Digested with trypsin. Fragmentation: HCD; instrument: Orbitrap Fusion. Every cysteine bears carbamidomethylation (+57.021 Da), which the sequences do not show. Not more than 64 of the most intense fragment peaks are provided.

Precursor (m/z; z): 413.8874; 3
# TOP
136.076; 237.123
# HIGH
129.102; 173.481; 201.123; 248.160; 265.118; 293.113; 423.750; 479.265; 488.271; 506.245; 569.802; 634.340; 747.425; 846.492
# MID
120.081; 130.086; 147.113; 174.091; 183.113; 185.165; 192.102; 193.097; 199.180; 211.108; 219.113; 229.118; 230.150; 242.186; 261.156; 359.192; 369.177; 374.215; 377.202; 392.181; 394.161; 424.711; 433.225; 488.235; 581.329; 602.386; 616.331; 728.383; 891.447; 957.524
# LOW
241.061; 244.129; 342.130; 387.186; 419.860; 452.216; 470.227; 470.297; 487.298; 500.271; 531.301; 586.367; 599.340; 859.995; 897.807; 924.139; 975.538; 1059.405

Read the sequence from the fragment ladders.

The uncharged mass of the precursor at m/z 413.8874 (3+) is 1238.640 Da.

y series, reading in from the C-terminus, initial value water plus a proton (19.018):
y1 147.113: +128.095 = K
y2 248.160: +101.047 = T
y3 377.202: +129.042 = E
y4 506.245: +129.043 = E
y5 634.340: +128.095 = K
y6 747.425: +113.085 = L/I
y7 846.492: +99.067 = V
y8 975.538: +129.046 = E
From the final y ion to the full peptide (MH+): 264.11 = a gap that may be T + Y (this step gives no order)

Reading from the N-terminal end, the b series starts at a proton (1.007):
b2 265.118: +264.111 = a gap that may be T + Y (this step gives no order)
b3 394.161: +129.043 = E

So far the sequence reads [264.111]EVLKEETK, with masses in place of the unread parts. L = Leu or Ile.

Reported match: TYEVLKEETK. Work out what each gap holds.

264.111 = TY (calculated 264.111)
Total: 1238.639 Da calculated, 1238.640 Da from the precursor.

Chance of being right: 99%
Ions assigned: 147.113 is y1 +K | 248.160 is y2 +T | 377.202 is y3 +E | 506.245 is y4 +E | 634.340 is y5 +K | 747.425 is y6 +L | 374.215 is y6²⁺ | 846.492 is y7 +V | 423.750 is y7²⁺ | 975.538 is y8 +E | 488.271 is y8²⁺ | 569.802 is y9²⁺ +Y | 265.118 is b2 +TY | 394.161 is b3 +E | 129.102 is y1-H2O | 130.086 is y1-NH3 | 230.150 is y2-H2O | 359.192 is y3-H2O | 488.235 is y4-H2O | 616.331 is y5-H2O | 957.524 is y8-H2O | 479.265 is y8-H2O²⁺ | 237.123 is a2 | 201.123 is internal EV-CO | 211.108 is internal EV-H2O | 229.118 is internal EV | 242.186 is internal LK | 293.113 is internal YE | 369.177 is internal KEE-H2O | 387.186 is internal KEE | 392.181 is internal YEV | 470.297 is internal EVLK | 500.271 is internal LKEE | 136.076 is Imm-Y